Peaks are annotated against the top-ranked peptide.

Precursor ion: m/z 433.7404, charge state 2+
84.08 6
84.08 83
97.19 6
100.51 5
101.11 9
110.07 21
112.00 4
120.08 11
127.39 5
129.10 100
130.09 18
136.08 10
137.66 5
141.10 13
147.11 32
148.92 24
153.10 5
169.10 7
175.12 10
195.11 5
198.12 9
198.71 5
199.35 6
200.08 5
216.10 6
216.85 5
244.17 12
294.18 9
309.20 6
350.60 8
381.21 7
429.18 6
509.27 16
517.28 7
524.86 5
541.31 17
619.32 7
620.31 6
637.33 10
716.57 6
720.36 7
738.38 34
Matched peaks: 147.11 y1, 294.18 y2, 381.21 y3, 509.27 y5, 637.33 y6, 738.38 y7, 720.36 b7, 129.10 y1-H2O, 130.09 y1-NH3, 619.32 y6-H2O, 101.11 a1, 216.10 internal-GAS, 84.08 immonium K-NH3, 120.08 immonium F
Peptide: KTQGASFK, 0.99
Formula: C38H63N11O12 | Error: +0.6 ppm | Explained intensity: 61% | Backbone bonds with an ion: 6 of 7 | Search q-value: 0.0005 | Residues the ladder does not order: G4-A5

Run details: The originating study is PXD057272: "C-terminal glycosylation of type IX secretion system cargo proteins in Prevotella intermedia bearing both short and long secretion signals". The sample comes from Prevotella intermedia ATCC 25611 = DSM 20706. Experimental condition: strain: ATCC 25611; medium: brain-heart infusion and tryptic soy broth with hemin, vitamin K and cysteine; time: 24 h growth. Digestion of the proteins employed trypsin. The mass spectrometer used for acquisition was Orbitrap Fusion Lumos.